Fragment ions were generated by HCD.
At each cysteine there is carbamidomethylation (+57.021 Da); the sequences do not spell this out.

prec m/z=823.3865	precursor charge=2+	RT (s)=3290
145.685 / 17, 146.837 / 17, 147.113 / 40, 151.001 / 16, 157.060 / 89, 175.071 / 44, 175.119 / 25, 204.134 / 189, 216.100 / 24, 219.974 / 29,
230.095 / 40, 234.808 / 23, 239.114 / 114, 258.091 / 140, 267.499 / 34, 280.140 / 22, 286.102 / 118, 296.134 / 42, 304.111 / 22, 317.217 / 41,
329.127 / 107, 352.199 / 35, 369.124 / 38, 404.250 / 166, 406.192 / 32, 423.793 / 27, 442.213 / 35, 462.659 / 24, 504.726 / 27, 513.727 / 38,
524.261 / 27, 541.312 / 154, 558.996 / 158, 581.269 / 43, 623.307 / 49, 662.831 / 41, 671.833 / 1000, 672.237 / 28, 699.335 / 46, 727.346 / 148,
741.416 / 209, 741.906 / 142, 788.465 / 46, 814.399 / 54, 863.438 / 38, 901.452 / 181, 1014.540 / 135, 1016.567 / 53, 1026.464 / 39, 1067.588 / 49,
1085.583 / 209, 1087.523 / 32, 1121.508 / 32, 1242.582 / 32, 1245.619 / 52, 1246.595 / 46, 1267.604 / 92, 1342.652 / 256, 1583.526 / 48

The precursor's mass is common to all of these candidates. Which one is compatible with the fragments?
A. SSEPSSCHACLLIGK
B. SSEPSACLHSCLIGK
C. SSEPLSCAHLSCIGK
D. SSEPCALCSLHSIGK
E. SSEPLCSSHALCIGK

D

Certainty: 99%
Peak annotations: 147.113 is y1 +K; 204.134 is y2 +G; 317.217 is y3 +I; 404.250 is y4 +S; 541.312 is y5 +H; 741.416 is y7 +SL; 901.452 is y8 +C; 1014.540 is y9 +L; 1085.583 is y10 +A; 1245.619 is y11 +C; 623.307 is y11^2; 1342.652 is y12 +P; 671.833 is y12^2; 175.071 is b2 +SS; 304.111 is b3 +E; 662.831 is y12-18^2; 727.346 is y13-18^2; 157.060 is b2-18; 286.102 is b3-18; 230.095 is int. PC-28; 258.091 is int. PC; 329.127 is int. PCA; 442.213 is int. PCAL